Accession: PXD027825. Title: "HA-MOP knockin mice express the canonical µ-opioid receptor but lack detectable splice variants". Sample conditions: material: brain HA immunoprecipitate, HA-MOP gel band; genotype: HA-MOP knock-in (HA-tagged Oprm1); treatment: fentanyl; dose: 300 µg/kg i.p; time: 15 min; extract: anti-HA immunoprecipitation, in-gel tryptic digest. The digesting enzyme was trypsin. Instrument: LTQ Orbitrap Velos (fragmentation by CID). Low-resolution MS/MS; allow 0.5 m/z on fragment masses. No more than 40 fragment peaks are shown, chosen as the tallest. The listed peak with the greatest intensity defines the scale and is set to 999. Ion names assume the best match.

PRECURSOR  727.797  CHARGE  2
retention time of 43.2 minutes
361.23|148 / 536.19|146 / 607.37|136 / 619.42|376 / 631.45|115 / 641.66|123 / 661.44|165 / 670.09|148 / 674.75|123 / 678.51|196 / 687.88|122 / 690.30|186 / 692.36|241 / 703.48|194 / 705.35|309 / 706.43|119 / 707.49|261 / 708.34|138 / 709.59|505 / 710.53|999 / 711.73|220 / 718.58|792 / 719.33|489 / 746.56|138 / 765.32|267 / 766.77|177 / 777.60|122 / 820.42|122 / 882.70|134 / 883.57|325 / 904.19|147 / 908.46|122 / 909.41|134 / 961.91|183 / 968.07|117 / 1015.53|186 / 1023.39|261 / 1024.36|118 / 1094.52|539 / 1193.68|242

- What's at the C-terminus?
  Lysine, symbol K.

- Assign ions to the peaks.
  536.19,y4
607.37,y5 +A
678.51,y6 +A
765.32,y7 +S
908.46,y8 +E(me)
1023.39,y9 +D
1094.52,y10 +A
361.23,b3 +TC(cam)V
690.30,b6 +ADE(me)
1015.53,b10-H2O
820.42,a8
1193.68,y11 or b11
718.58,parent-H2O++
1024.36,y9 iso1

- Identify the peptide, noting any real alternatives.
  {"TC(cam)VADE(me)SAANC(cam)DK": 0.90}

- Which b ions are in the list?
  b3 and b6.

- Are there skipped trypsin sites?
  None present.

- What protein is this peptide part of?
  Albumin (Alb, P07724), residues 76 to 88.